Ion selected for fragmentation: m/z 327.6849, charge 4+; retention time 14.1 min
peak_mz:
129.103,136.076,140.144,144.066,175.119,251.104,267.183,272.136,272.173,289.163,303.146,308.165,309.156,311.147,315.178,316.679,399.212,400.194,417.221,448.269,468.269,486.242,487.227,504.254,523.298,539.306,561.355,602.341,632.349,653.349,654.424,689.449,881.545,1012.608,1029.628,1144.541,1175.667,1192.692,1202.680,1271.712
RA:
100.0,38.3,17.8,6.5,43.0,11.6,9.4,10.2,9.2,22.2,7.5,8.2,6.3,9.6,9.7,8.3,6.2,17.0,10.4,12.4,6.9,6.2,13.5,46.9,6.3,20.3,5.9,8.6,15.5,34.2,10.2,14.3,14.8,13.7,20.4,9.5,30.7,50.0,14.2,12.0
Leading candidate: DYRKIKSQNR (prob. 99%)
Formula: C55H94N20O17
Monoisotopic mass: 1306.7106 Da
Matched intensity: 54%
Cleavages seen: 7 of 9
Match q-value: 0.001
Source protein: Pre-mRNA-splicing factor 38A (PRPF38A, Q8NAV1)
Protein positions: 126-135
Organism: Homo sapiens
Neutral mass: 1306.710 Da
Peak labels:
- 175.119: y1
- 289.163: y2
- 417.221: y3
- 504.254: y4
- 632.349: y5
- 316.679: y5++
- 1029.628: y8
- 1192.692: y9
- 272.136: y2-NH3
- 399.212: y3-H2O
- 400.194: y3-NH3
- 486.242: y4-H2O
- 487.227: y4-NH3
- 308.165: y5-NH3++
- 1012.608: y8-NH3
- 1175.667: y9-NH3
- 251.104: a2
- 448.269: int YRK
- 561.355: int YRKI
- 136.076: imm Y

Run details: The sample under study is from Homo sapiens. Recorded for this sample: material: lung tumor tissue; clinical group: non-small cell lung carcinoma; extract: MHC class I immunoprecipitation (W6/32), eluted peptides. No digest: the peptides were measured without adding a protease. Instrument = orbitrap.